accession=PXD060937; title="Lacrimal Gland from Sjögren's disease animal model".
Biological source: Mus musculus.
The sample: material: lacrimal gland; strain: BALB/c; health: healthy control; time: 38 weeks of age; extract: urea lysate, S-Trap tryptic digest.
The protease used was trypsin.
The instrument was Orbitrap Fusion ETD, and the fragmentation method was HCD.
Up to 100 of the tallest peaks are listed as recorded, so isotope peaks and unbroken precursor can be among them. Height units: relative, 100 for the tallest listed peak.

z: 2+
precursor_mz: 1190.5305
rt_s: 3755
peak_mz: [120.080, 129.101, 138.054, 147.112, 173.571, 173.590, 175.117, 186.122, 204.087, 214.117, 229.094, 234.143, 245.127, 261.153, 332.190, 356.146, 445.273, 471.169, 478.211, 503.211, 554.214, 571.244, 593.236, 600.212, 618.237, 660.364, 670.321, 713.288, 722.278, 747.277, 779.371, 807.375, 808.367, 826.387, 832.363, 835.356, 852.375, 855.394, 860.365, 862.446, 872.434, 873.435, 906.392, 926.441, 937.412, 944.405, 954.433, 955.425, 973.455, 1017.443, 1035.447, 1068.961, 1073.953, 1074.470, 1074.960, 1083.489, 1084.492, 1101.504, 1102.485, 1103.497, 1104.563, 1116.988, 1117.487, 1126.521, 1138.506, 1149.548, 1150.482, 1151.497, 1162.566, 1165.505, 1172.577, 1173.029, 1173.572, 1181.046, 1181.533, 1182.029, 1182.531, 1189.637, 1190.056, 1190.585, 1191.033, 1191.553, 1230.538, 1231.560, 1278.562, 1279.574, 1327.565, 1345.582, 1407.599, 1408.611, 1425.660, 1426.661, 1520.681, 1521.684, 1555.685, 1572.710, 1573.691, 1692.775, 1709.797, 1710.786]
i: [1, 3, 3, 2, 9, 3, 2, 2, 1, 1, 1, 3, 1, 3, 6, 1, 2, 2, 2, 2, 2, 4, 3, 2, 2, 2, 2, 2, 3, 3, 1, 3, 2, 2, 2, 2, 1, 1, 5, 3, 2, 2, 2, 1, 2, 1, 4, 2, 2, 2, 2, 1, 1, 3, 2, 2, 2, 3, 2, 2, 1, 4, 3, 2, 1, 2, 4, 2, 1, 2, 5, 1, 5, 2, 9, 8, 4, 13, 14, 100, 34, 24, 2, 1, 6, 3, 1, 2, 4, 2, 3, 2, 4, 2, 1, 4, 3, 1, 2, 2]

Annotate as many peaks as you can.
147.112  y_1
234.143  y_2
478.211  y_4
593.236  y_5
722.278  y_6
835.356  y_7
906.392  y_8
1035.447  y_9
1278.562  y_11
1407.599  y_12
1520.681  y_13
1116.988  y_19^2+
245.127  b_2
503.211  b_4
618.237  b_5
747.277  b_6
860.365  b_7
973.455  b_8
1102.485  b_9
1073.953  b_18^2+
129.101  y_1-18
832.363  a_7
471.169  internal-PEED
600.212  internal-PEEDE
713.288  internal-PEEDEI
120.080  immonium F
1103.497  b_9 iso1
1117.487  y_19^2+ iso1
1279.574  y_11 iso1
1408.611  y_12 iso1
1521.684  y_13 iso1

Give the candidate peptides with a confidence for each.
- FPEEDEILEKDEALEDEDSK, 99%

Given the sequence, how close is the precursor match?
Compared with the calculated m/z (1190.5317), the error amounts to -1.0 ppm.